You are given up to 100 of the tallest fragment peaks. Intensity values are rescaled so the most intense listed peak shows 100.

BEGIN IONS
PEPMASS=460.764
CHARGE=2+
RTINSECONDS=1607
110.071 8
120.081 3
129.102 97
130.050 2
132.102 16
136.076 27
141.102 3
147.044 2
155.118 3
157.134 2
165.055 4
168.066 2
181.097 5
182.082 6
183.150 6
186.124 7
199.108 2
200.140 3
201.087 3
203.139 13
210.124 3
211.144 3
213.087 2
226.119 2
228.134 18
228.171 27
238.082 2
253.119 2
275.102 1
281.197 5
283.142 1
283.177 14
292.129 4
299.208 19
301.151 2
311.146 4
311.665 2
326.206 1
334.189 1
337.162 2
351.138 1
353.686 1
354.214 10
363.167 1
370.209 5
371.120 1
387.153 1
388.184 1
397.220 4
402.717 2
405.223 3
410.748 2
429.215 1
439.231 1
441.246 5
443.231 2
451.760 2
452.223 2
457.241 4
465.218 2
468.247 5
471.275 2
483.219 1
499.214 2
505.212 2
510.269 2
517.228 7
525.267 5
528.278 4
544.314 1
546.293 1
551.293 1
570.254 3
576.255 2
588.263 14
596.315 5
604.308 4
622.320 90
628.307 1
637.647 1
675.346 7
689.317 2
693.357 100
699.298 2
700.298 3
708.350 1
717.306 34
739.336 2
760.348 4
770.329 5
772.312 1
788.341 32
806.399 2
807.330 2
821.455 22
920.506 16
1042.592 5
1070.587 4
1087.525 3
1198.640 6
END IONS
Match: VKAPGKSSF 0.99
Modifications: none | Calculated monoisotopic mass: 919.5127 Da | Explained intensity: 42% | Bonds covered: 6 of 8 | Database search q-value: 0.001 | Source protein: Misshapen-like kinase 1 (MINK1, Q8N4C8) | Protein positions: 943-951 | Taxon: Homo sapiens | Stretches of unproven order: K6-S7, S8-F9
Matched peaks:
* 120.081 = F immonium
* 211.144 = b2-NH3
* 226.119 = int(APG)
* 228.171 = b2
* 253.119 = y2
* 281.197 = b3-H2O
* 283.177 = int(PGK)
* 299.208 = b3
* 311.665 = y6++
* 354.214 = int(KAPG)
* 370.209 = int(PGKS)
* 402.717 = y8-NH3++
* 451.760 = precursor-H2O++
* 457.241 = int(PGKSS)
* 468.247 = y4
* 525.267 = y5
* 604.308 = y6-H2O
* 622.320 = y6
* 675.346 = y7-H2O
* 693.357 = y7
* 821.455 = y8
Probable co-eluting peptide: KGDSEAEAL, charge 2, m/z 460.22; its peaks: y1 132.102, b2 186.124, y2 203.139, b3 301.151, b4 388.184, b5 517.228, b6 588.263, b7 717.306, b8 788.341

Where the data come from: The sample was obtained from Homo sapiens. Which protease was used? None; the peptides were measured undigested. The instrument in this experiment was Orbitrap Ascend.